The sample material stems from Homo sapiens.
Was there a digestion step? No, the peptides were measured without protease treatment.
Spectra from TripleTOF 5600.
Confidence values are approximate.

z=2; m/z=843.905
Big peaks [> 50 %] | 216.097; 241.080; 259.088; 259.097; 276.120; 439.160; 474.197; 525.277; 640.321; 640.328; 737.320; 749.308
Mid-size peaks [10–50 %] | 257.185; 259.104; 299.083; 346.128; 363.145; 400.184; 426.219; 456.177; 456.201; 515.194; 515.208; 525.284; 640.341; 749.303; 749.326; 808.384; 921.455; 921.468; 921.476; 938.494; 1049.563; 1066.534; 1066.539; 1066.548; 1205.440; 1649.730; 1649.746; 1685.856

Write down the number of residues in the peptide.
Peptide length = 15 residues.

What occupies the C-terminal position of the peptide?
Glutamate (E)

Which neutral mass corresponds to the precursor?
1685.795 Da. Working: subtract the proton mass 1.00728 from the m/z, then multiply by 2.

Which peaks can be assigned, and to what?
| m/z | ion |
|---|---|
| 276.120 | y2 +QE |
| 363.145 | y3 +S |
| 749.308 | y7 |
| 426.219 | b3 +[Gln->pyro-Glu]-QWK |
| 525.284 | b4 +V |
| 640.321 | b5 +D |
| 938.494 | b8 +NAL |
| 1066.534 | b9 +Q |
| 259.088 | y2-NH3 |
| 346.128 | y3-NH3 |
| 737.320 | b6-NH3 |
| 808.384 | b7-NH3 |
| 921.455 | b8-NH3 |
| 259.104 | internal SGN |
| 400.184 | internal VDNA |

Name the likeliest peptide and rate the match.
[Gln->pyro-Glu]-QWKVDNALQSGNSQE (prob. 0.99)

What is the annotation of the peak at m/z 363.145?
m/z 363.145 is y3: the last 3 residues (SQE), charge 1+.